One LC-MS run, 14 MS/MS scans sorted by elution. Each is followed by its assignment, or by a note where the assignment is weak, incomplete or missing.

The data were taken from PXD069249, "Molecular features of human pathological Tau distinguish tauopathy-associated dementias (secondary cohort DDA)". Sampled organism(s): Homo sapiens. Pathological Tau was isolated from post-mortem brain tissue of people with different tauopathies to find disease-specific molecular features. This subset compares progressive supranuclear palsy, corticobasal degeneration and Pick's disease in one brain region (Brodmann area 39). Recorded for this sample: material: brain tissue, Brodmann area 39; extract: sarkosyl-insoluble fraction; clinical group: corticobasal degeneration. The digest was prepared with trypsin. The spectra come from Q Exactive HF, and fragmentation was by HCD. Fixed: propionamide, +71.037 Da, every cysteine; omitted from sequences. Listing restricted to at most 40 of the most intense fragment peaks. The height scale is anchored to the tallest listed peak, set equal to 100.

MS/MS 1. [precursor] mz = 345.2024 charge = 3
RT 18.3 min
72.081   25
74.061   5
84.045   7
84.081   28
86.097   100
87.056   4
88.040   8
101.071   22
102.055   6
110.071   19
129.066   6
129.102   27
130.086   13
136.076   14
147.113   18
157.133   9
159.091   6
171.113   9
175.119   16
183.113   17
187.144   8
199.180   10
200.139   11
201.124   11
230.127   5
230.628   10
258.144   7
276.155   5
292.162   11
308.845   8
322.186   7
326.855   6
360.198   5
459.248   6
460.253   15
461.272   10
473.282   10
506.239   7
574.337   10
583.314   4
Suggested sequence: KLMSLGDIR via the M+1 peak (55%)
Peak identities: 86.097 [imm. L/I] | 84.081 [imm. K-17] | 175.119 [y1] | 460.253 [b4] | 230.628 [y4^2+] | 88.040 [imm. D] | 258.144 [SLG internal]

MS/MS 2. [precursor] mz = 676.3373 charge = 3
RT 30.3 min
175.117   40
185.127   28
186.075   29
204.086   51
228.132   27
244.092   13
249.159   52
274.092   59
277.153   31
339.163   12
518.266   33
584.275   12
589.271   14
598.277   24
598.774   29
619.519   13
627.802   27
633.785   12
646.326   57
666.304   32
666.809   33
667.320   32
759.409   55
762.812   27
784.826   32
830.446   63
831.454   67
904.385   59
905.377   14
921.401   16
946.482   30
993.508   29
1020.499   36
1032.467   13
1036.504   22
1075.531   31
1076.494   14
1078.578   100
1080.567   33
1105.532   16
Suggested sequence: ISREECDKYALQSQQR via the M+2 peak (90%)
Peak identities: 831.454 [y7 iso1] | 830.446 [y7] | 904.385 [b7] | 646.326 [y5] | 759.409 [y6] | 175.117 [y1] | 518.266 [y4] | 598.774 [b9^2+ iso1] | 993.508 [y8] | 598.277 [b9^2+] | 589.271 [b9-18^2+] | 1032.467 [b8] | 633.785 [b10^2+]

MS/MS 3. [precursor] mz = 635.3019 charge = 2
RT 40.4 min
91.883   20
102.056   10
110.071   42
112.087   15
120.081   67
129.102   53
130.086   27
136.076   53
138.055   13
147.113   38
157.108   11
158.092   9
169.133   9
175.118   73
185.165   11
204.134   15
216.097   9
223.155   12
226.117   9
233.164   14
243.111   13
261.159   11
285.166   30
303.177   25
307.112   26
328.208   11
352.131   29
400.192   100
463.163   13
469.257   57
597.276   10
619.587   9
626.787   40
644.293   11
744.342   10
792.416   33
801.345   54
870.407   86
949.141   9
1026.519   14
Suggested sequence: RQN[+0.9840]GQTDFFR (55%)
Peak identities: 400.192 [b3] | 870.407 [y7] | 175.118 [y1] | 120.081 [imm. F] | 469.257 [y3] | 801.345 [b7] | 626.787 [prec-17^2+] | 285.166 [b2] | 112.087 [imm. R-17] | 157.108 [y1-18] | 158.092 [y1-17]

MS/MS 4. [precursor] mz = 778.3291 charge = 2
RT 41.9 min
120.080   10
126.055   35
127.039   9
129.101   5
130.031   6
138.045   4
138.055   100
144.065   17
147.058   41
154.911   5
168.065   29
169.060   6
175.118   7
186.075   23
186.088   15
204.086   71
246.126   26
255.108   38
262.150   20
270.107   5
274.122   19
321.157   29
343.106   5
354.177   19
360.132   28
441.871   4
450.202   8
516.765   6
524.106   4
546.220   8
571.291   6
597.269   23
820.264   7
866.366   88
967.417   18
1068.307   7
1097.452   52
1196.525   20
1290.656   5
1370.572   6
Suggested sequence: unknown

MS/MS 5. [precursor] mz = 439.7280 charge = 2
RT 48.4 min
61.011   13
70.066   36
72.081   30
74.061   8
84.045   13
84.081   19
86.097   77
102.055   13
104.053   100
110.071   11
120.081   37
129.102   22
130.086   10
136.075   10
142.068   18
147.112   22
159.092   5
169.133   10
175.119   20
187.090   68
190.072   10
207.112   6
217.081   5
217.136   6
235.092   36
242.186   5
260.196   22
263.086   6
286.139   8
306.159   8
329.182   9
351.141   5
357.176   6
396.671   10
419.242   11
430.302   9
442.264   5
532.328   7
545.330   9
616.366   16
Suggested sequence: MMAN[+0.9840]GILK (99%)
Peak identities: 104.053 [imm. M] | 86.097 [imm. L/I] | 235.092 [a2] | 129.102 [y1-18] | 147.112 [y1] | 260.196 [y2] | 84.081 [imm. K-17] | 616.366 [y6] | 130.086 [y1-17] | 545.330 [y5] | 430.302 [y4] | 286.139 [N[+0.9840]GI internal] | 357.176 [AN[+0.9840]GI internal] | 263.086 [b2] | 242.186 [y2-18]

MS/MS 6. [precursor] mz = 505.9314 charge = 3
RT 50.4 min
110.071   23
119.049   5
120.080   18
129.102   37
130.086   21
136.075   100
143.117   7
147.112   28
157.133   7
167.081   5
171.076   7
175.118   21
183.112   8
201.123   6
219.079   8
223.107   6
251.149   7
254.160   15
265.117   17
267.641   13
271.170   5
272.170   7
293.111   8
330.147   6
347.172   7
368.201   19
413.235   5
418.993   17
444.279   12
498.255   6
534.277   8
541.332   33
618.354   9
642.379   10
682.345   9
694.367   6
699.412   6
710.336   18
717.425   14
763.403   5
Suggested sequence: RPNPCAYTPPSLK via the M+1 peak (99%)
Peak identities: 136.075 [imm. Y] | 129.102 [y1-18] | 541.332 [y5] | 147.112 [y1] | 130.086 [y1-17] | 368.201 [b3] | 710.336 [b6] | 265.117 [YT internal] | 254.160 [b2] | 444.279 [y4] | 642.379 [y6] | 682.345 [a6] | 183.112 [SL-18 internal] | 201.123 [SL internal] | 271.170 [y5^2+]

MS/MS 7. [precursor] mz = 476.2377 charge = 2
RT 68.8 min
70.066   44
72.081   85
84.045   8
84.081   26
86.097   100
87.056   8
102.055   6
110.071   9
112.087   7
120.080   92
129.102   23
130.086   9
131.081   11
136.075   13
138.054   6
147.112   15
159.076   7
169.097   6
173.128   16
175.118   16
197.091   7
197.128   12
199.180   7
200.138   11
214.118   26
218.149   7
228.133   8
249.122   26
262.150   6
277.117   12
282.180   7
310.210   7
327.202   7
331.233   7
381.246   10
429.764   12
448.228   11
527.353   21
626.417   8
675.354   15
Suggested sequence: FENLWSR (30%)
Peak identities: 86.097 [imm. L/I] | 120.080 [imm. F] | 249.122 [a2] | 175.118 [y1] | 675.354 [y5] | 277.117 [b2] | 448.228 [y3] | 84.045 [imm. E-18] | 87.056 [imm. N] | 112.087 [imm. R-17] | 102.055 [imm. E] | 262.150 [y2]

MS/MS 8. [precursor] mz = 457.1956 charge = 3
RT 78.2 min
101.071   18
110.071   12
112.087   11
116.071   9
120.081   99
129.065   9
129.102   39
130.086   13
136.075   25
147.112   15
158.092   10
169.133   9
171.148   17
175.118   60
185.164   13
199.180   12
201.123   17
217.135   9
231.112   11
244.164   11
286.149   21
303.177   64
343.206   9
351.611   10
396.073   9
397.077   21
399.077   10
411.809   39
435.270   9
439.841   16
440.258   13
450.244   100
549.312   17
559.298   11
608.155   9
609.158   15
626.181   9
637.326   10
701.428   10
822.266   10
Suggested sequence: DLNPDVNVFQR with an iron(III) ion in place of three protons (+52.911 Da); the site is not settled (90%)
Peak identities: 450.244 [y3] | 120.081 [imm. F] | 303.177 [y2] | 175.118 [y1] | 286.149 [y2-17] | 101.071 [imm. Q] | 549.312 [y4] | 112.087 [imm. R-17] | 158.092 [y1-17] | 396.073 [b3] | 608.155 [b5]

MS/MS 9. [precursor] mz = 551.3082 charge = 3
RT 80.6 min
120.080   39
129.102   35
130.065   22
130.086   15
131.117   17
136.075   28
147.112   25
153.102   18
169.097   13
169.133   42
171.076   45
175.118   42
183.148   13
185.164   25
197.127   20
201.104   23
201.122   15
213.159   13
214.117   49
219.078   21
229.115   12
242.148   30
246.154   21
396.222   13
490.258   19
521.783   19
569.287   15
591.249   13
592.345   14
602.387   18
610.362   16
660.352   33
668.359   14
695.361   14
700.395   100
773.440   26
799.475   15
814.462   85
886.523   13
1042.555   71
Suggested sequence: LQTAPVPMPDLKN[+0.9840]VK (80%)
Peak identities: 814.462 [y7] | 1042.555 [y9] | 129.102 [y1-18] | 242.148 [b2] | 147.112 [y1] | 521.783 [y9^2+] | 602.387 [y5] | 569.287 [PDLKN[+0.9840] internal] | 130.086 [y1-17] | 592.345 [b6-18] | 695.361 [b13-17^2+] | 668.359 [PDLKN[+0.9840]V internal] | 396.222 [b4-18]

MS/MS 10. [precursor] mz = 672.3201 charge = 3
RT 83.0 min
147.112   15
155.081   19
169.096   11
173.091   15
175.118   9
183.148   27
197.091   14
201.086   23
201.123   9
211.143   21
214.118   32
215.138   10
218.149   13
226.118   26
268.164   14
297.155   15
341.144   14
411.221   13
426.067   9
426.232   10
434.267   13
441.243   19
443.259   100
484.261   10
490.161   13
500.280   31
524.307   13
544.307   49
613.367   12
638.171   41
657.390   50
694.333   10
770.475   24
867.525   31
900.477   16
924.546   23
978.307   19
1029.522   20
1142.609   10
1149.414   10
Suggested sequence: VNAGDQPGADLGPLITPQAK, carrying an iron(III) ion in place of three protons (+52.911 Da) at an undetermined site (90%)
Peak identities: 443.259 [y4] | 657.390 [y6] | 544.307 [y5] | 638.171 [b6] | 214.118 [b2] | 867.525 [y8] | 183.148 [PL-28 internal] | 226.118 [QP internal] | 770.475 [y7] | 924.546 [y9] | 211.143 [PL internal] | 155.081 [PG internal] | 978.307 [b10] | 297.155 [PQA internal] | 147.112 [y1] | 341.144 [PGAD internal] | 197.091 [b2-17] | 268.164 [LGP internal] | 434.267 [y8^2+] | 218.149 [y2] | 426.232 [y4-17] | 215.138 [IT internal] | 201.123 [y2-17]

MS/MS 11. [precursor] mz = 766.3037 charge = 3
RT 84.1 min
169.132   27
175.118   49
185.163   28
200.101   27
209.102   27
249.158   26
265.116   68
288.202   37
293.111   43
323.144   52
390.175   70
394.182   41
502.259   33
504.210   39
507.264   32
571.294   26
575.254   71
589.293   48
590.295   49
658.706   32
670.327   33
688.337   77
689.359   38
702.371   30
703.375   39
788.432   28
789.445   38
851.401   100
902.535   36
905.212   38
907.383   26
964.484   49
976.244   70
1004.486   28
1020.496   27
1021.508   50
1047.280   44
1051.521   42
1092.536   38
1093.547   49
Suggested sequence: YEGSGEDGGAAAQSLYIANHAY with an iron(III) ion in place of three protons (+52.911 Da) (unlocalised) (90%)
Peak identities: 851.401 [y7] | 688.337 [y6] | 575.254 [y5] | 390.175 [y3] | 976.244 [b10] | 265.116 [a2] | 323.144 [ANH internal] | 964.484 [y8] | 590.295 [y10^2+] | 1047.280 [b11] | 293.111 [b2] | 1051.521 [y9] | 394.182 [ANHA internal] | 905.212 [b9] | 200.101 [AQ internal] | 209.102 [HA internal]

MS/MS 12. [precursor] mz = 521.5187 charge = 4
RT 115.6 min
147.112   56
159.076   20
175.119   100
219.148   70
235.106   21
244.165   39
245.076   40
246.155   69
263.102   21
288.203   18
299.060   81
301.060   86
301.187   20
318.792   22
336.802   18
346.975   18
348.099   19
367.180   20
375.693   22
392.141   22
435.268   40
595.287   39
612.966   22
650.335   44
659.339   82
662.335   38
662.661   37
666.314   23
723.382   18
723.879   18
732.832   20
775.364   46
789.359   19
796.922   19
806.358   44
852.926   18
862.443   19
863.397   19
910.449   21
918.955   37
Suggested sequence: VFDEFKPLVEEPQNLIK, carrying a potassium ion in place of a proton (+37.956 Da) at an undetermined site (40%)
Peak identities: 659.339 [y11^2+] | 219.148 [a2] | 147.112 [y1] | 650.335 [y11-18^2+] | 244.165 [y4^2+] | 918.955 [y15^2+] | 392.141 [FDE internal] | 612.966 [y15^3+] | 910.449 [y15-17^2+] | 796.922 [y13^2+] | 723.879 [y12^2+ iso1] | 852.926 [y14-17^2+] | 723.382 [y12^2+]

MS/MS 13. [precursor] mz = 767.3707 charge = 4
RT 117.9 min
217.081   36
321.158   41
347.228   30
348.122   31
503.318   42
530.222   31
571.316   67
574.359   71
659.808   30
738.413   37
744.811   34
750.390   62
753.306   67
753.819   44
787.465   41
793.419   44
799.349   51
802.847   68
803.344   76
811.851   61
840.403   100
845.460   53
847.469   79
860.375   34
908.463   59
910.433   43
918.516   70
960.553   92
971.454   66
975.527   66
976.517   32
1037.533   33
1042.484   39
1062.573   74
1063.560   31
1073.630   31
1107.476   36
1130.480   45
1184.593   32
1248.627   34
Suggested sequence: SCHGWVLGEHGDSSVPVWSGMNVAGVSLK (90%)
Peak identities: 803.344 [b15-18^2+ iso1] | 1062.573 [y11] | 574.359 [y6] | 918.516 [y9] | 802.847 [b15-18^2+] | 753.306 [b14-18^2+] | 975.527 [y10] | 811.851 [b15^2+] | 908.463 [y18-17^2+] | 503.318 [y5] | 787.465 [y8] | 1248.627 [y12] | 860.375 [b16^2+] | 347.228 [y3]

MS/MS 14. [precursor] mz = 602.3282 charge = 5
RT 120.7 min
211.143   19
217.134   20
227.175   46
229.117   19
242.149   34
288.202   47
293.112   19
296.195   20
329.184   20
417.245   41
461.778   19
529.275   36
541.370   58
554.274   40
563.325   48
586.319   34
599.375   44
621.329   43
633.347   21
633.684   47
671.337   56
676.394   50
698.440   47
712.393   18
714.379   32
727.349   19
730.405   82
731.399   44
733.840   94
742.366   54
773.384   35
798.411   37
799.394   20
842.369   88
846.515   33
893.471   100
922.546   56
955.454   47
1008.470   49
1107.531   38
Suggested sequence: FPLVEQTFFPNHKPMVTAPHFPVVVK via the M+1 peak (85%)
Peak identities: 541.370 [y5] | 922.546 [y8] | 633.684 [y17^3+ iso1] | 731.399 [y19^3+] | 798.411 [b7-17] | 529.275 [b13^3+] | 586.319 [b5] | 714.379 [b6] | 633.347 [y17^3+] | 217.134 [a2] | 296.195 [PVV internal] | 461.778 [y8^2+]